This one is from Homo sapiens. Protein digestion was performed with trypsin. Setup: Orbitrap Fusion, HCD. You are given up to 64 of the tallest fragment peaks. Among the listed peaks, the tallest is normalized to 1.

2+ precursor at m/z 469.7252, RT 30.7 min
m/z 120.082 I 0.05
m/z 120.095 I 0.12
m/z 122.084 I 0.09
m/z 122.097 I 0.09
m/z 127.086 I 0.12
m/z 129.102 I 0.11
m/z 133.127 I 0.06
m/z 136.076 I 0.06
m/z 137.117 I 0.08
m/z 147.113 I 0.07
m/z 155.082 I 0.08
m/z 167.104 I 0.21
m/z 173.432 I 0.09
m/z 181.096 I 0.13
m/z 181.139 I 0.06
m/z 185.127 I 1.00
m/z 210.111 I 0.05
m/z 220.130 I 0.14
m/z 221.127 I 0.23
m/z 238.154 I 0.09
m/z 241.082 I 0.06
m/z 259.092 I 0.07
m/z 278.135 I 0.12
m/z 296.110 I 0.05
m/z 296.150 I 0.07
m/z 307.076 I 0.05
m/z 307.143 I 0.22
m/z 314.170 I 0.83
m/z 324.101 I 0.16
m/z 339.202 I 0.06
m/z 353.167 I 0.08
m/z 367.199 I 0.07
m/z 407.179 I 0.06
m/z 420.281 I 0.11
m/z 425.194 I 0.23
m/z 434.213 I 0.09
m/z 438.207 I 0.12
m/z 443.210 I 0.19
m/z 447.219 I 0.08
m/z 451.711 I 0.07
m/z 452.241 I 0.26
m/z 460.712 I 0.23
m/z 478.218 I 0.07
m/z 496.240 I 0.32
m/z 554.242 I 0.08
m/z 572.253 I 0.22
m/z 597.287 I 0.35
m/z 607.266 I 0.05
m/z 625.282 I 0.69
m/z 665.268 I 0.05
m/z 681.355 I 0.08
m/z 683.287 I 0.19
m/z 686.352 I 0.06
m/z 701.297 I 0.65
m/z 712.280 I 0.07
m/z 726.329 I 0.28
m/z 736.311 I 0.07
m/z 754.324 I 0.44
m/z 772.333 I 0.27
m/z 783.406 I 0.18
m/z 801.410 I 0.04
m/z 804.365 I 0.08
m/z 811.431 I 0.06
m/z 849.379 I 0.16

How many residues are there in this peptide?
Its length is 7 residues.

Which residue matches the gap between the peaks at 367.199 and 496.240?
The spacing comes out at 129.041. That corresponds to glutamate (E), residue mass 129.043.

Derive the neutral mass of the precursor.
937.436 Da, which is the difference m/z − 1.00728 multiplied by 2.

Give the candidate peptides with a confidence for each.
AR[Label:13C(6)15N(4)]EEEER[Label:13C(6)15N(4)]
Confidence in the match: almost certain

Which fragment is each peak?
y1 = 185.127 | b2-NH3 = 221.127 | b2 = 238.154 | int(EE-H2O) = 241.082 | int(EE) = 259.092 | y2 = 314.170 | a3 = 339.202 | b3 = 367.199 | y3 = 443.210 | b4 = 496.240 | y4-H2O = 554.242 | y4 = 572.253 | a5 = 597.287 | b5-H2O = 607.266 | b5 = 625.282 | y5-H2O = 683.287 | y5 = 701.297 | a6 = 726.329 | b6-H2O = 736.311 | b6 = 754.324

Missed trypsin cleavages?
It has none.

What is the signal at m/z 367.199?
Identity of m/z 367.199: b3 - the first 3 residues (ARE), charge 1+.